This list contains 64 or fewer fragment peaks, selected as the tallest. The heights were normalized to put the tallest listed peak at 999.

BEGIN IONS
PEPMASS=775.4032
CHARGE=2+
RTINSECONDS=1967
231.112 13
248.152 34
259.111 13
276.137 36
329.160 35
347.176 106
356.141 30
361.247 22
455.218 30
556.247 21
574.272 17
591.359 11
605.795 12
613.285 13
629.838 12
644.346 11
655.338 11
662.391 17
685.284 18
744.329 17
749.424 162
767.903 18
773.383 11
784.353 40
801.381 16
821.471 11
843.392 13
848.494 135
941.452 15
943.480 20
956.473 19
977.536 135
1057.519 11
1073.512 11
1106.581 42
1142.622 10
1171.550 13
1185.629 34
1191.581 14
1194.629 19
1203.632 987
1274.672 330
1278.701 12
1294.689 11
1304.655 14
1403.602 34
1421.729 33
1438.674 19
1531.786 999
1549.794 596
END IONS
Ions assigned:
259.11,b2-NH3
276.14,b2
329.16,b3-H2O
347.18,b3
361.25,y3
455.22,internal PEEV
556.25,b5-NH3
591.36,y5
613.29,internal PEEVSA
662.39,y6
685.28,b6-NH3
749.42,y7
773.38,a7
784.35,b7-NH3
801.38,b7
848.49,y8
941.45,b9-H2O
977.54,y9
1106.58,y10
1171.55,b11-H2O
1185.63,y11-H2O
1203.63,y11
1274.67,y12
1421.73,y13
1549.79,p
Likeliest peptide: QFAPEEVSAMVLTK 99%
Mods: none | Molecular formula: C69H112N16O22S | Calculated monoisotopic mass: 1548.7858 Da | Matched intensity: 67% | Cleavages seen: 10 of 13 | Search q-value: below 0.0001 | Precursor neutral mass: 1548.792 Da | Order not fixed by the main ion series: M10-V11, L12-K14

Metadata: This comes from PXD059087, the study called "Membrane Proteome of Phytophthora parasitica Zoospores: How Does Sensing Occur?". The sample derives from Phytophthora nicotianae. Sample conditions: material: zoospore flagella membrane fraction; time: zoospore stage; medium: V8 liquid medium, then 2% water agar for 7 days, zoospores released in water; extract: membrane-enriched (Mem-PER), SDS-PAGE gel band in-gel tryptic digest. Digestion enzyme: trypsin. The mass spectrometer was timsTOF Pro.